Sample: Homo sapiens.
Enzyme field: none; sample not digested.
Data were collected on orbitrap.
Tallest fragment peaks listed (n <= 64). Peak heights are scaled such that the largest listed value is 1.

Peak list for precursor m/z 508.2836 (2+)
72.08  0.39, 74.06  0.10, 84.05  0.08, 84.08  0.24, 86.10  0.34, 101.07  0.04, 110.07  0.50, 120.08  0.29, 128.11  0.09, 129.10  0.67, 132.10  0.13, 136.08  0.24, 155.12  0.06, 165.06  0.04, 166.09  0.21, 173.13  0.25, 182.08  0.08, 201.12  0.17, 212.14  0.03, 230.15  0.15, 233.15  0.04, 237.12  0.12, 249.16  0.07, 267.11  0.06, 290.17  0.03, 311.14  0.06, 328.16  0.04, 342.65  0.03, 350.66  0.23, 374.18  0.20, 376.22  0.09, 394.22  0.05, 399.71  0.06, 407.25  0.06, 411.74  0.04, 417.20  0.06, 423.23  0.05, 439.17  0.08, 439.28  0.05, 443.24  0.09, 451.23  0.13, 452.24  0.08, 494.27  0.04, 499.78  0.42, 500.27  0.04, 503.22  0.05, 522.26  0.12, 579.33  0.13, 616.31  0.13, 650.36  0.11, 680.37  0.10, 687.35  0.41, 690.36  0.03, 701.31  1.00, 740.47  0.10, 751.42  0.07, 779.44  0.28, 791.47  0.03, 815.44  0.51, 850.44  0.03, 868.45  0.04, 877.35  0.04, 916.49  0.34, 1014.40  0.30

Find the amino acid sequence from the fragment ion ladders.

With m/z 508.2836 and charge 2+, the precursor has a neutral mass of 1014.553 Da.

y series, reading in from the C-terminus, initial value water plus a proton (19.018):
y1 166.09: +147.07 = F
y2 237.12: +71.03 = A
y3 374.18: +137.06 = H
y4 503.22: +129.04 = E
y5 616.31: +113.09 = L/I
y6 687.35: +71.04 = A
y7 815.44: +128.09 = K
y8 916.49: +101.05 = T
Subtracting the last y ion from MH+: 99.07 = V

Series: b; read from: N-terminus; start: a proton (1.007):
b2 201.12: +200.11 = possibly L/I + S, or T + V (order not shown)
b 779.44: +578.32 = a stretch of undetermined residues
Remainder from the last b ion to MH+ minus water: 218.11 = possibly A + F (order not shown)

Matched to VTKALEHAF, 1014.550 Da calc. Note that the steps do not separate L from I.

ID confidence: 0.99
Peak identities: 166.09 is y1+; 237.12 is y2+; 374.18 is y3+; 503.22 is y4+; 616.31 is y5+; 687.35 is y6+; 815.44 is y7+; 916.49 is y8+; 201.12 is b2+; 779.44 is b7+; 399.71 is y7-NH3++; 173.13 is a2+; 212.14 is internal-TK-H2O; 230.15 is internal-TK; 267.11 is internal-EH; 451.23 is internal-ALEH; 72.08 is immonium V; 74.06 is immonium T; 84.05 is immonium E-H2O; 84.08 is immonium K-NH3; 86.10 is immonium L/I; 110.07 is immonium H; 120.08 is immonium F